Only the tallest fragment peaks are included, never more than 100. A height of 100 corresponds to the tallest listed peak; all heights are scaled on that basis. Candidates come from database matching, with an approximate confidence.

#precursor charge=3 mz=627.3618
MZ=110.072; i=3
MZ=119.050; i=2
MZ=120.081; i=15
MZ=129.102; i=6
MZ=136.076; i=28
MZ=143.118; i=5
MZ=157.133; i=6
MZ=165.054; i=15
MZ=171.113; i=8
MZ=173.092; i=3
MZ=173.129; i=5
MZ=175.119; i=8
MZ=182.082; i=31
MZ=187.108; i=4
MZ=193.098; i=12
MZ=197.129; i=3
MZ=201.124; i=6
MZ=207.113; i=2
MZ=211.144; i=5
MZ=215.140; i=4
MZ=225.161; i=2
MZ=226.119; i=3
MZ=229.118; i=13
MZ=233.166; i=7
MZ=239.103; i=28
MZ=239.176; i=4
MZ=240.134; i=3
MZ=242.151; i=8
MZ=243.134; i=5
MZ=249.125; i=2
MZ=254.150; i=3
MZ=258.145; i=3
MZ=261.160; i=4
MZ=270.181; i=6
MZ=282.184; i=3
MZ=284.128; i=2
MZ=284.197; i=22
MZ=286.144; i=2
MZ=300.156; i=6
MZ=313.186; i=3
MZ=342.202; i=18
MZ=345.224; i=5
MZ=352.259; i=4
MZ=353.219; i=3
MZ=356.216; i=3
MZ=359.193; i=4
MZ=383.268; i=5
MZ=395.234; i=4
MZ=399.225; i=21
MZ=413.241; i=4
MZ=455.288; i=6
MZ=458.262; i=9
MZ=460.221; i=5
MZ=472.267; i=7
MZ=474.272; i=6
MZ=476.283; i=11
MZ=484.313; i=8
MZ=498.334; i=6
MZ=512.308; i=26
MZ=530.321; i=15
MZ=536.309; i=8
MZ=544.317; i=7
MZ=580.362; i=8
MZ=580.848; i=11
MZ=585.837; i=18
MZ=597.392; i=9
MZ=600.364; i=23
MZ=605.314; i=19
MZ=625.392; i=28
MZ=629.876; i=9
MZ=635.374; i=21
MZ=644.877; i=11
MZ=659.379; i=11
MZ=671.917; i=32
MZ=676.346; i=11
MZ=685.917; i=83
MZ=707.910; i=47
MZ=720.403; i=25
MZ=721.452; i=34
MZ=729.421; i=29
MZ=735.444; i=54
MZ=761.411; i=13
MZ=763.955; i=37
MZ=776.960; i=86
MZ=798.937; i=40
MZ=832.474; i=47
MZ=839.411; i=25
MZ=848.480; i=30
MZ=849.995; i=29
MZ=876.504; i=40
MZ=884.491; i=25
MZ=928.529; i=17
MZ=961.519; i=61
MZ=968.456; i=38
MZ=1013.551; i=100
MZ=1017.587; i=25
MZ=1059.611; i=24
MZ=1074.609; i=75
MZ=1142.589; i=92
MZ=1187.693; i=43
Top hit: LGIVELLEHRPLVTAGY
P(correct): 99%
PTMs: none; Elemental formula: C87H142N22O24; Precursor error: +3.6 ppm; Cleavages seen: 13 of 16; Source protein: G1 to S phase transition protein, putative (BN1205_011620, B9QIG0); Taxon: Toxoplasma gondii; Peptide ends: one end was not made by the enzyme
Marked peaks: y1 182.082; y2 239.103; y7 720.403; y8 876.504; y9 1013.551; y10 1142.589; y14++ 798.937; b2 171.113; b3 284.197; b4 383.268; b5 512.308; b6 625.392; b10++ 580.848; b12++ 685.917; b13++ 735.444; b16++ 849.995; b14-H2O++ 776.960; a2 143.118; a5 484.313; int(TA) 173.092; int(VT-CO) 173.129; int(VT) 201.124; int(PL) 211.144; int(EL-CO) 215.140; int(VE) 229.118; int(EL) 243.134; int(GIV) 270.181; int(IVE) 342.202; int(ELL) 356.216; int(GIVE) 399.225; int(IVEL) 455.288; imm. H 110.072; imm. Y 136.076

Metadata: Species listed for the study: Homo sapiens and Toxoplasma gondii RH. Sample details: strain: RH AP2XII-1 mAID / AP2XI-2 mAID; material: infected human foreskin fibroblast cells; genotype: AP2XII-1 and AP2XI-2 conditional double knockdown (auxin-inducible degron); treatment: indole-3-acetic acid (AP2 depletion); time: 48 h; medium: DMEM with 10% fetal bovine serum. Proteolysis: trypsin. Source instrument: Q Exactive HF.